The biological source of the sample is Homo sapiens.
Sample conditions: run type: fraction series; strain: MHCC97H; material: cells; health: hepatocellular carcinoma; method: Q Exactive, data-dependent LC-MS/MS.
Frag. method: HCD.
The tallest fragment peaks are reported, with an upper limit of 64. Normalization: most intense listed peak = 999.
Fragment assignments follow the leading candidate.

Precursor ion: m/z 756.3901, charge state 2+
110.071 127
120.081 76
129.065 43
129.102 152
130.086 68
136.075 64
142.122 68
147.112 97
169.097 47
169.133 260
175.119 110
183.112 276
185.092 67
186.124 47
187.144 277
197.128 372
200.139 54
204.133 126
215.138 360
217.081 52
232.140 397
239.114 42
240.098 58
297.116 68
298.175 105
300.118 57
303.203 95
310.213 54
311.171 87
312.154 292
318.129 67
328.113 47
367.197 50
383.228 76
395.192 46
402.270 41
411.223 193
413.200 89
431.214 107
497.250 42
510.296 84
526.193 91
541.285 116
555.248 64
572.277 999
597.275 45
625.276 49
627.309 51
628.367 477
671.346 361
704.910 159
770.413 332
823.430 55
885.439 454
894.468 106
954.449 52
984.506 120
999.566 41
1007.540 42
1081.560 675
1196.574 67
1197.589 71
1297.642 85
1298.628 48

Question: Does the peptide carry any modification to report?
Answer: Negative.

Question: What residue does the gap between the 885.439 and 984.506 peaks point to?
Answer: The difference is 99.067, which corresponds to valine (V), residue mass 99.068.

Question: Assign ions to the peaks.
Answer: {"175.119": "y_1", "187.144": "a_2", "197.128": "b_2-H2O", "215.138": "b_2", "217.081": "TD internal", "232.140": "y_2", "298.175": "b_3-H2O", "300.118": "TTD-H2O internal", "312.154": "DPV internal", "318.129": "TTD internal", "411.223": "PVDV internal", "413.200": "b_4-H2O", "431.214": "b_4", "541.285": "y_10(2+)", "555.248": "y_5-NH3", "572.277": "y_5", "671.346": "y_6", "770.413": "y_7", "885.439": "y_8", "984.506": "y_9", "1081.560": "y_10", "1297.642": "y_12"}

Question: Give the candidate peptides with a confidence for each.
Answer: LTTDPVDVVPQDGR
Confidence in the match: 0.99

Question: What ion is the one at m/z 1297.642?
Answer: What appears at m/z 1297.642 is y_12, namely the last 12 residues (TDPVDVVPQDGR), charge 1+.

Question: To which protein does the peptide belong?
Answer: MYND-type zinc finger-containing chromatin reader ZMYND8 (ZMYND8, Q9ULU4), residues 73 to 86.

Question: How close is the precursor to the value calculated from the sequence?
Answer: The m/z should be 756.3886 in theory, so the error is +1.9 ppm.

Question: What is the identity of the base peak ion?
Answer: m/z 572.277 is due to y_5, that is, the last 5 residues (PQDGR), charge 1+.